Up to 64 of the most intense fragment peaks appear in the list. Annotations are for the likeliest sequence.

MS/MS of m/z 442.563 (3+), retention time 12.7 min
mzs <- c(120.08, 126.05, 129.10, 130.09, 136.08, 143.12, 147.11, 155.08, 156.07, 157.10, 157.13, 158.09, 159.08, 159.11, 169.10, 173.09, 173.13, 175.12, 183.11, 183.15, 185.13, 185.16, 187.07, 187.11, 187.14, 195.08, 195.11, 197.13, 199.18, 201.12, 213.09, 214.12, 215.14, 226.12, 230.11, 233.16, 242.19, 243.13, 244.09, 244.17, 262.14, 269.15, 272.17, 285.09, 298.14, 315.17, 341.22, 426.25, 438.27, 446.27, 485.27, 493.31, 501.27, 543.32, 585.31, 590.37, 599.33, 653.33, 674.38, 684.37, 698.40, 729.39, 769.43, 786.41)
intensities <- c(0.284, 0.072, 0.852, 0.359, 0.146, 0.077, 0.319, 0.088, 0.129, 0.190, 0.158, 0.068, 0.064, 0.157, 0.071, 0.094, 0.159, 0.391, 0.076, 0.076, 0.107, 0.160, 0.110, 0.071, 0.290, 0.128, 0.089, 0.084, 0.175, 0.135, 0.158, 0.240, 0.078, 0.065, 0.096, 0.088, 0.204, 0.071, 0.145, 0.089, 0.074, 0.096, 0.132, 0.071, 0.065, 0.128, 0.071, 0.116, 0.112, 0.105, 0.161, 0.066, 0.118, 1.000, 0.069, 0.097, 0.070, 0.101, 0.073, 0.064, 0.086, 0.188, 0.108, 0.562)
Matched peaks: {"y1": 147.11, "y2": 262.14, "b3": 315.17, "y1-H2O": 129.10, "y1-NH3": 130.09, "b2-NH3": 183.11, "b3-NH3": 298.14}
Candidates, best first:
- KADIQHLEEDK: 90%
Modifications: none; Calculated monoisotopic mass: 1324.6623 Da; Backbone bonds with an ion: 3 of 10; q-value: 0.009; Source protein: Centrosomal protein of 55 kDa (Cep55, Q8BT07); Observed mass: 1324.667 Da
Another precursor seems to contribute: VGGEPGITR (2+), giving b2 157.10, y1 175.12, b3 214.12, y4 446.27, y5 543.32, y7 729.39, y8 786.41

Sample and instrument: Taxon: Mus musculus. Experimental condition: strain: E14 embryonic stem cells; material: cells; treatment: bait: 3HA-Ssrp1; extract: anti-HA immunoprecipitation. Digestion protease: trypsin. Instrument and fragmentation method: Q Exactive, HCD.